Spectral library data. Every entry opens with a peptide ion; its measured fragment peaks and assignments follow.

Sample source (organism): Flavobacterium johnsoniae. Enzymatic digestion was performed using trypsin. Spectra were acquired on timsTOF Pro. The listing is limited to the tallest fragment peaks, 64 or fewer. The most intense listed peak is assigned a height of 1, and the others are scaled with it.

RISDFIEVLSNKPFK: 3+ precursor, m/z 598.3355
{243.13, 0.072} "int(IE)"
{352.71, 0.127}
{360.70, 0.081} "y6 2+"
{362.19, 0.089}
{367.20, 0.091}
{382.19, 0.071}
{391.23, 0.252} "y3"
{400.28, 0.131}
{407.24, 0.071}
{428.24, 0.087}
{431.23, 0.085} "b7 2+"
{456.23, 0.073}
{456.74, 0.093}
{458.26, 0.077} "y8-NH3 2+"
{472.25, 0.569} "b4"
{480.76, 0.087} "b8 2+"
{496.76, 0.077}
{518.91, 0.128}
{522.29, 0.065} "y9-H2O 2+"
{531.81, 0.235}
{533.31, 0.080}
{546.30, 0.098} "y14 3+"
{574.29, 0.084}
{588.35, 0.065}
{589.07, 0.090}
{593.33, 0.076}
{595.77, 0.090}
{618.34, 0.069}
{619.32, 0.958} "b5"
{634.36, 0.087}
{644.27, 0.086}
{651.86, 0.066}
{667.36, 0.071}
{701.39, 0.068}
{704.41, 0.189} "a6"
{706.39, 0.102}
{720.41, 0.853} "y6"
{732.40, 0.721} "b6"
{751.34, 0.087}
{788.44, 0.065}
{803.42, 0.073}
{833.48, 1.000} "y7"
{846.49, 0.069}
{861.45, 0.671} "b7"
{863.45, 0.151}
{867.97, 0.098}
{892.40, 0.073}
{918.43, 0.069}
{932.55, 0.206} "y8"
{950.49, 0.092}
{952.46, 0.114}
{960.46, 0.132}
{962.53, 0.136}
{1026.57, 0.072}
{1034.52, 0.101}
{1051.51, 0.094}
{1061.58, 0.175}
{1073.61, 0.064} "b9"
{1077.53, 0.073}
{1079.49, 0.093}
{1098.51, 0.078}
{1151.59, 0.065}
{1792.99, 0.310} "p"
{1793.99, 0.597} "p isotope"
Confidence in the match: 99%

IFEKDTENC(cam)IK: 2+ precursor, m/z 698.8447
{233.17, 0.013} "a2"
{405.16, 0.018}
{496.71, 0.011}
{497.19, 0.016}
{508.22, 0.010}
{562.29, 0.013}
{566.71, 0.011}
{568.76, 0.046} "y9 2+"
{569.27, 0.076}
{642.29, 0.025} "y10 2+"
{658.78, 0.049}
{663.33, 0.030} "y5"
{667.28, 0.014}
{689.83, 0.023} "p-H2O 2+"
{690.33, 0.048} "p-NH3 2+"
{700.84, 0.036}
{717.31, 0.016}
{764.36, 0.039} "y6"
{766.36, 0.015}
{833.42, 0.098}
{863.41, 0.013} "b7"
{879.39, 0.056} "y7"
{946.44, 0.011}
{977.47, 0.019} "b8"
{996.49, 0.018}
{1007.46, 0.081} "y8"
{1069.44, 0.014}
{1118.52, 0.057} "y9-H2O"
{1136.52, 0.020} "y9"
{1139.53, 0.015}
{1198.56, 0.033}
{1265.62, 0.021}
{1284.61, 0.110}
{1334.57, 0.123}
{1352.58, 0.035}
{1360.63, 0.019}
{1393.77, 0.010}
{1396.68, 1.000} "p"
{1398.68, 0.145}
Confidence in the match: 99%